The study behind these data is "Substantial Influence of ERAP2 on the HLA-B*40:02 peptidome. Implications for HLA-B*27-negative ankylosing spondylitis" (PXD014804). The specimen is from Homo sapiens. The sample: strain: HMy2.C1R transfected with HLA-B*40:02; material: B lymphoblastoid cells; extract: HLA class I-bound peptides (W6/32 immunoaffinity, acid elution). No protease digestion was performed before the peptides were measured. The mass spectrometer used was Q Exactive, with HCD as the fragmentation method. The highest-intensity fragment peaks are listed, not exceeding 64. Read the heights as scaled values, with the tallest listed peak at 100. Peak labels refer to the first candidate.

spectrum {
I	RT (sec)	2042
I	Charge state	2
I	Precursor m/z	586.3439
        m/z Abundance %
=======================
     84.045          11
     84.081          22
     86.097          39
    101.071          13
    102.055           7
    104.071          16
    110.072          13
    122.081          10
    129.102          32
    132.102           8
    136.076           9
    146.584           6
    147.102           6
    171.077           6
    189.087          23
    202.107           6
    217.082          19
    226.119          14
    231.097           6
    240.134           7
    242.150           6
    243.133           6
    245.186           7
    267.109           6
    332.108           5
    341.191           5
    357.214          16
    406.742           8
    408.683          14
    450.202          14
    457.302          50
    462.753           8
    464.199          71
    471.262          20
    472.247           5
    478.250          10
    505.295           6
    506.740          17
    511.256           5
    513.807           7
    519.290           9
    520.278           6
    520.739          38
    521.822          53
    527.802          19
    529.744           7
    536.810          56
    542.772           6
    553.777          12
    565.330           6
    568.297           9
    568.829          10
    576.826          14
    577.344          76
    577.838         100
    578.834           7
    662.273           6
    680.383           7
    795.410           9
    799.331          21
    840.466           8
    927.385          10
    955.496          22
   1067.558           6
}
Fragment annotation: y7++ = 457.302; y8++ +E = 521.822; b6++ = 406.742; b7++ +E = 471.262; b8++ +I = 527.802; b7-NH3++ = 462.753; b8-NH3++ = 519.290; a1 = 102.055; a2 = 231.097; parent-H2O++ = 577.344; Imm-E-H2O = 84.045; Imm-K-NH3 = 84.081; Imm-L/I = 86.097
Peptide: EERRIKEIV, high, 95%
Modified residues: none | Molecular formula: C50H90N16O16 | Error: +1.0 ppm | Explained intensity: 31% | Cleavages seen: 5 of 8 | Measured neutral mass: 1170.673 Da | Order taken from the database: R3-K6